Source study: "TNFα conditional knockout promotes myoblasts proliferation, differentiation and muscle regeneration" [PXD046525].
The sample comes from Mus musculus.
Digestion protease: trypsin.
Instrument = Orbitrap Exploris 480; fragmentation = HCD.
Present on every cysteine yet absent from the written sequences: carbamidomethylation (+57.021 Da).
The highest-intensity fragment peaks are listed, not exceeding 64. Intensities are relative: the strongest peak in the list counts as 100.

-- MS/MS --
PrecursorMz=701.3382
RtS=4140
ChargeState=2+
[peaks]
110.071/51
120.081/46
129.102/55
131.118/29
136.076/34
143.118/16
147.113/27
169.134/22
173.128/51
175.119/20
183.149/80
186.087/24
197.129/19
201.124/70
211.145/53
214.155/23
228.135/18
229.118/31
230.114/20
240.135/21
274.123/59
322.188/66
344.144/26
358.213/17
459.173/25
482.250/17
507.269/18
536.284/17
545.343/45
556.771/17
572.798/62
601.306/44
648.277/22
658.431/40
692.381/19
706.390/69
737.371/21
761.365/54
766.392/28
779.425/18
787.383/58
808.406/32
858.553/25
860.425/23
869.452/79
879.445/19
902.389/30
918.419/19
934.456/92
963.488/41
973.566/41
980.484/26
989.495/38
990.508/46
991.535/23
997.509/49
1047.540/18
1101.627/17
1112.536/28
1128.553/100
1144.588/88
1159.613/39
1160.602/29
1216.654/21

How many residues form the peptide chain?
Number of residues: 11.

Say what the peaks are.
175.119 (y1 +R), 322.188 (y2 +F), 536.284 (y4 +VD), 706.390 (y6 +GI), 869.452 (y7 +Y), 997.509 (y8 +Q), 1128.553 (y9 +M), 274.123 (b2 +IC), 980.484 (y8-NH3), 120.081 (imm(F)), 136.076 (imm(Y))

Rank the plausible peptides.
ICMQYGIVDFR
Probability: 99%
Looks chimeric with: ANDQDSLISGILR [z=2] - 186.087 (b2), 545.343 (y5), 658.431 (y6), 973.566 (y9), 1101.627 (y10), 1216.654 (y11)